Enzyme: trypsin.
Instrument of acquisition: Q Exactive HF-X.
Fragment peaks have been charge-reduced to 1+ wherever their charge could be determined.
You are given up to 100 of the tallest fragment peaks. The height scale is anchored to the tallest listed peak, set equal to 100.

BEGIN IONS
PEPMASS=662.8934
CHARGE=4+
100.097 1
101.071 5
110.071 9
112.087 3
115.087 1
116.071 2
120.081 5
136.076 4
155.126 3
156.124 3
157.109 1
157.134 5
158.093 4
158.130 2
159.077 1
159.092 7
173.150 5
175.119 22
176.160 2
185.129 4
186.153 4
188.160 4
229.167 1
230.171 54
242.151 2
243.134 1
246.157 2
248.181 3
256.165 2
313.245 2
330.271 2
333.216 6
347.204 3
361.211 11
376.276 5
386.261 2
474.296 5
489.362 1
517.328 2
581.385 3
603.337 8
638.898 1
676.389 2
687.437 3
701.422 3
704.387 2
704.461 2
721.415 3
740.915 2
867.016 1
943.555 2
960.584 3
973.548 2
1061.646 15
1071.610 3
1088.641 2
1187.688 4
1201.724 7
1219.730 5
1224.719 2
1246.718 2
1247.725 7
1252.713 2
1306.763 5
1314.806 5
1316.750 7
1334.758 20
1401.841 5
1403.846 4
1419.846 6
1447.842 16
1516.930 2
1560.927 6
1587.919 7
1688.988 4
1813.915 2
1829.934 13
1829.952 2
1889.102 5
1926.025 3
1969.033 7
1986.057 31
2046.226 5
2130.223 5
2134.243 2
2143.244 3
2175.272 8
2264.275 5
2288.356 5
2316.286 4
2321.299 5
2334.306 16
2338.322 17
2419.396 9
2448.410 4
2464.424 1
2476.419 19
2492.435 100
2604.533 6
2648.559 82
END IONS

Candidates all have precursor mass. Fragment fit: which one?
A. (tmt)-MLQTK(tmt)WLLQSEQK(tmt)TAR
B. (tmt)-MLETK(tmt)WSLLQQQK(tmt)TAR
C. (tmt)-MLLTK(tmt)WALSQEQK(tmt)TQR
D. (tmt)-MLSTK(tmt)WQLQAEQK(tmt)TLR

Answer: B

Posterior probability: 0.99
Fragment assignments: 2648.559 precursor; 230.171 tag ion; 175.119 y1; 1334.758 b7; 1447.842 b8; 1061.646 b5; 361.211 b1; 2175.272 y14; 603.337 b3; 1247.725 b6; 1316.750 b7-H2O; 1201.724 y8; 159.092 W immonium; 1587.919 y11; 1419.846 a8; 1560.927 b9; 333.216 a1; 1401.841 y10; 1219.730 a6; 474.296 b2; 2288.356 y15; 2046.226 y13; 101.071 Q immonium; 1306.763 a7; 1314.806 y9; 158.093 y1-NH3; 1688.988 b10; 960.584 y6; 347.204 y3; 701.422 y10^2+; 112.087 R-NH3 immonium; 1071.610 y7-NH3; 687.437 y4-NH3; 704.461 y4; 704.387 b4; 246.157 y2; 1088.641 y7; 676.389 a4; 943.555 y6-NH3; 157.109 y1-H2O